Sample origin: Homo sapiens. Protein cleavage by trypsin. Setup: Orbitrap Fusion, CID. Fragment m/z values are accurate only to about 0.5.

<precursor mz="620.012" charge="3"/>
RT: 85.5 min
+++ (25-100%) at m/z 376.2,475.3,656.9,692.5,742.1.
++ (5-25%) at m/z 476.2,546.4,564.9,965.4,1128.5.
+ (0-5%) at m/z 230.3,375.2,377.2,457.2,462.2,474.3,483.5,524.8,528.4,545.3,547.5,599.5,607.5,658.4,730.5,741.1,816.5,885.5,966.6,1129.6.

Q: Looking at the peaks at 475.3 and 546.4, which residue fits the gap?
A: It works out to 71.1, which fits alanine (A) (residue mass 71.0).

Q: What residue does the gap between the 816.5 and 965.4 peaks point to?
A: The distance between the peaks is 148.9, which fits the residue mass of cysteine (C) with methylthio (MMTS) blocking, 149.0.

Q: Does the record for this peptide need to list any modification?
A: Yes (a TMT 6/10/11-plex tag on the N-terminus, methylthio (MMTS) blocking on C7 and a TMT 6/10/11-plex tag on K13).

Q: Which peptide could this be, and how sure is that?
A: (+229.16)-LGSTDLC(+45.99)YIAAVK(+229.16)
Confidence: very high
Alternatives: n/a

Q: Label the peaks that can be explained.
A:
692.5	b(11)(2+)
742.1	b(12)(2+)
656.9	b(10)(2+)
376.2	y(1)
475.3	y(2)
546.4	y(3)
564.9	b(8)(2+)
1128.5	b(8)
965.4	b(7)
476.2	y(2) 13C
377.2	y(1) 13C
483.5	b(7)(2+)
528.4	y(3)-H2O
1129.6	b(8) 13C
474.3	b(7)-H2O(2+)
547.5	y(3) 13C
816.5	b(6)
730.5	y(5)
966.6	b(7) 13C

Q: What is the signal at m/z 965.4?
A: At m/z 965.4 the ion is b(7), which denotes the first 7 residues (LGSTDLC), charge 1+.

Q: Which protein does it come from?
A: Endoplasmic reticulum transmembrane helix translocase (ATP13A1, Q9HD20), residues 642 to 654.

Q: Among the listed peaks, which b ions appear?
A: b6, b7, b8, b10, b11 and b12.